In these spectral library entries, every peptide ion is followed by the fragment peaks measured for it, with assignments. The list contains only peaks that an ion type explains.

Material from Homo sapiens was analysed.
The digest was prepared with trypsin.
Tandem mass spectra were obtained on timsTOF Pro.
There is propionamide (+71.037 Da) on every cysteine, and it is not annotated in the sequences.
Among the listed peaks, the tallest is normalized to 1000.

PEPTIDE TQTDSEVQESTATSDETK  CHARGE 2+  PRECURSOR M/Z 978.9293
<pre>
- 304.1158(13) "internal TDS"
- 345.1417(14) "internal QTD"
- 446.1880(32) "b4"
- 492.2296(33) "y4"
- 515.2112(24) "b5-H2O"
- 579.2637(128) "y5"
- 644.2501(92) "b6-H2O"
- 662.2640(155) "b6"
- 680.3120(148) "y6"
- 733.3374(34) "y7-H2O"
- 743.3226(75) "b7-H2O"
- 751.3503(46) "y7"
- 761.3320(117) "b7"
- 852.3937(94) "y8"
- 864.3793(14) "y16++"
- 871.3824(14) "b8-H2O"
- 872.3698(14) "b8-NH3"
- 889.3892(83) "b8"
- 939.4273(160) "y9"
- 1001.4061(29) "b9-NH3"
- 1068.4666(160) "y10"
- 1105.4689(29) "b10"
- 1196.5262(234) "y11"
- 1259.5360(27) "b12-H2O"
- 1277.5573(35) "b12"
- 1295.6146(19) "y12"
- 1511.6689(12) "y14"
- 1512.6743(16) "y14 isotope"
- 1956.8516(1000) "prec"
</pre>
Assignment confidence: 99%

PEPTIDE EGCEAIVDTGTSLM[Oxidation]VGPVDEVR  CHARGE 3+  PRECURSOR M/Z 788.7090
<pre>
- 509.2596(58) "y9++"
- 518.2579(85) "y4"
- 543.1896(143) "b5-H2O"
- 561.1987(132) "b5"
- 565.8016(68) "y10++"
- 617.3280(54) "y5"
- 656.2781(112) "b6-H2O"
- 674.2849(204) "b6"
- 714.3816(513) "y6"
- 755.3368(83) "b7-H2O"
- 767.3776(39) "prec-CH4SO+++"
- 771.4017(1000) "y7"
- 773.3564(91) "b7"
- 845.9303(52) "y16++"
- 870.4683(387) "y8"
- 888.3754(66) "b8"
- 953.5037(76) "y9-CH4SO"
- 989.4286(53) "b9"
- 1017.5027(201) "y9"
- 1147.5002(39) "b11"
- 1476.6384(117) "b14-H2O"
- 1591.7593(99) "y15"
- 2003.9841(54) "y19"
</pre>
Assignment confidence: 99%

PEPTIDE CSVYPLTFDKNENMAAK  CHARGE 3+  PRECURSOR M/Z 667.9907
<pre>
- 262.0880(56) "b2"
- 343.1456(122) "b3-H2O"
- 361.1581(175) "b3"
- 374.2107(29) "internal YPL"
- 475.2540(127) "internal YPLT"
- 496.2240(30) "a4"
- 524.2243(40) "b4"
- 574.2932(67) "internal PLTFD"
- 734.3470(25) "b6"
- 777.3524(74) "y7"
- 821.4069(98) "y14++"
- 1167.5466(167) "y10"
- 1268.6073(130) "y11"
- 1269.6012(50) "y11 isotope"
- 1381.6829(123) "y12"
- 1478.7346(1000) "y13"
- 1723.8480(70) "y15-NH3"
- 1740.8623(356) "y15"
- 1809.8785(97) "y16-H2O"
- 1827.8977(292) "y16"
- 2001.9445(306) "prec"
</pre>
Assignment confidence: 99%

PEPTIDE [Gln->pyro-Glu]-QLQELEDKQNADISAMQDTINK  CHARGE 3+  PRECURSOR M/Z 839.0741
<pre>
- 353.1817(411) "b3"
- 482.2274(503) "b4"
- 590.3170(283) "y5"
- 605.2925(109) "b10++"
- 689.8104(58) "b12-NH3++"
- 700.3673(74) "y6-H2O"
- 718.3839(379) "y6"
- 724.3522(216) "b6"
- 849.4157(664) "y7"
- 920.4415(520) "y8"
- 989.4786(103) "y9-H2O"
- 1007.4821(1000) "y9"
- 1120.5754(320) "y10"
- 1280.6149(348) "b11"
- 1395.6345(146) "b12"
- 1396.6387(163) "b12 isotope"
- 1902.8862(192) "y17-H2O"
- 1920.8950(213) "y17"
</pre>
Assignment confidence: 99%